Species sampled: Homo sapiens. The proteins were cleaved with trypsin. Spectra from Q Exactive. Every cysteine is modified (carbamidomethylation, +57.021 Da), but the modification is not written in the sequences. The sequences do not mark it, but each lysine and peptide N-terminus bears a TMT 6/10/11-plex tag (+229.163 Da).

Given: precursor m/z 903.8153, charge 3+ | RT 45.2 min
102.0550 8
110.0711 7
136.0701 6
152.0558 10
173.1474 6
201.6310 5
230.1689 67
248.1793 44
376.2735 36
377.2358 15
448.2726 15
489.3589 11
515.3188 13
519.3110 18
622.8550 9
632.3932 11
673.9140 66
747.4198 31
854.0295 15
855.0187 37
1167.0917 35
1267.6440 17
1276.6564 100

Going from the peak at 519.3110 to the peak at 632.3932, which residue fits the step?
Difference 113.0822, in line with leucine or isoleucine (L/I) (residue mass 113.0841).

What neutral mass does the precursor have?
Evaluating 3 × (m/z − 1.00728) gives 2708.424 Da.

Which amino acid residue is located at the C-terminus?
K = lysine.

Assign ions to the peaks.
376.2735 y1 +K
489.3589 y2 +I
673.9140 y7^2+
377.2358 b1 +F
448.2726 b2 +A
519.3110 b3 +A
632.3932 b4 +L
747.4198 b5 +D
102.0550 imm E
230.1689 cleaved tag

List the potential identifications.
FAALDNEEEDKEEEIIK, almost certain, 99%

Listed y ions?
y1, y2 and y7.

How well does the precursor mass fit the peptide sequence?
m/z calculated: 903.8194. Resulting error: -4.6 ppm.

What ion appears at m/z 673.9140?
That's y7^2+ at m/z 673.9140, in other words the last 7 residues (KEEEIIK), charge 2+.